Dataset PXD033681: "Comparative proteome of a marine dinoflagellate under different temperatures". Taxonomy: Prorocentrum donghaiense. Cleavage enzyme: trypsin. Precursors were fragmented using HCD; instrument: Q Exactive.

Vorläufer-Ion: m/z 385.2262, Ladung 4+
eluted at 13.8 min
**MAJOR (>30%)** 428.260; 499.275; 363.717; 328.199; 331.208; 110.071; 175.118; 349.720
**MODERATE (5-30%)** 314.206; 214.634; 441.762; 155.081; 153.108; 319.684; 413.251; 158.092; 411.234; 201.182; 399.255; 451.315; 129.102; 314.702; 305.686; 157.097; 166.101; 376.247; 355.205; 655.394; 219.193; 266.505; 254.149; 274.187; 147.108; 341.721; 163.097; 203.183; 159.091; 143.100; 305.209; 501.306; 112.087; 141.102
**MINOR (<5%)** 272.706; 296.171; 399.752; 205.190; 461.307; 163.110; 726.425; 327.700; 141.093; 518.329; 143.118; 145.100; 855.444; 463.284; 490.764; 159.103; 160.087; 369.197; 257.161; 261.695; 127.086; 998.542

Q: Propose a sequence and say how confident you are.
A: [iTRAQ8plex]-RGHAVGDIPGVR (confidence 99%)

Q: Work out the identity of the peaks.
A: {"y4": 428.260, "b7^2": 499.275, "b4^2": 363.717, "b3^2": 328.199, "y3": 331.208, "Imm-H": 110.071, "y1": 175.118, "y4^2": 214.634, "b6^2": 441.762, "internal PG": 155.081, "b3-NH3^2": 319.684, "b5^2": 413.251, "y1-NH3": 158.092, "y4-NH3": 411.234, "internal VG-CO": 129.102, "internal VG": 157.097, "b4-NH3^2": 355.205, "b3": 655.394, "internal PGV": 254.149, "y2": 274.187, "tag ion": 305.209, "b2-NH3": 501.306, "Imm-R-NH3": 112.087, "b1": 461.307, "b4": 726.425, "b2": 518.329, "b7-NH3^2": 490.764, "y2-NH3": 257.161, "internal PG-CO": 127.086}

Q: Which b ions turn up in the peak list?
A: b1, b2, b3, b4, b5, b6 and b7.